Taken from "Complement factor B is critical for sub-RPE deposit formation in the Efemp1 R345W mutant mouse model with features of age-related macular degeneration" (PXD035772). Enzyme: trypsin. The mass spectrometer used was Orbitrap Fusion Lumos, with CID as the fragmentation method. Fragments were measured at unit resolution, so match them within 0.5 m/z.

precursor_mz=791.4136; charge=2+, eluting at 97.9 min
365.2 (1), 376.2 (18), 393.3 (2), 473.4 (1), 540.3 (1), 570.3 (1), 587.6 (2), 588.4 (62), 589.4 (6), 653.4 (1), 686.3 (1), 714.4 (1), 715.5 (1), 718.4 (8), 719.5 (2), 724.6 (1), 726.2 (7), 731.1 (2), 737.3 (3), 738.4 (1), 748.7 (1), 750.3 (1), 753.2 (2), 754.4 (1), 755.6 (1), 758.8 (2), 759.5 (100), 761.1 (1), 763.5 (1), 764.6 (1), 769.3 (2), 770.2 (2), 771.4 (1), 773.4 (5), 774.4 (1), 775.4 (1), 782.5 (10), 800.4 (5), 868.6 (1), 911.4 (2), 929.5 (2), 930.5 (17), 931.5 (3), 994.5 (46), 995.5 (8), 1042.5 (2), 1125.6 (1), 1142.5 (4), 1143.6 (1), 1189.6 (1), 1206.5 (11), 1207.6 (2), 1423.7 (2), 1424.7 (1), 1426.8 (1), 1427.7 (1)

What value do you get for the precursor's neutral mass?
That works out to 1580.813 Da: (m/z − 1.00728) × 2.

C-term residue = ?
Residue: lysine (K).

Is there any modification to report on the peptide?
Yes, the peptide bears a TMT 6/10/11-plex tag on the N-terminus, oxidation on M2 and a TMT 6/10/11-plex tag on K9.

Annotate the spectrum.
{"y1": 376.2, "y3": 588.4, "y5": 800.4, "b6": 994.5, "b8": 1206.5, "y3 isotope": 589.4, "b6 isotope": 995.5, "b8 isotope": 1207.6}

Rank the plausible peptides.
(+229.16)-YM(+15.99)LEPDPDK(+229.16)
Conf.: very strong, 99%
Alternative assignments: n/a

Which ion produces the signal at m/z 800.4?
The ion at m/z 800.4 is y5, corresponding to the last 5 residues (PDPDK), charge 1+.

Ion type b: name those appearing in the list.
b6 and b8.

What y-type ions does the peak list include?
y1, y3 and y5.

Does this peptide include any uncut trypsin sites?
It has none.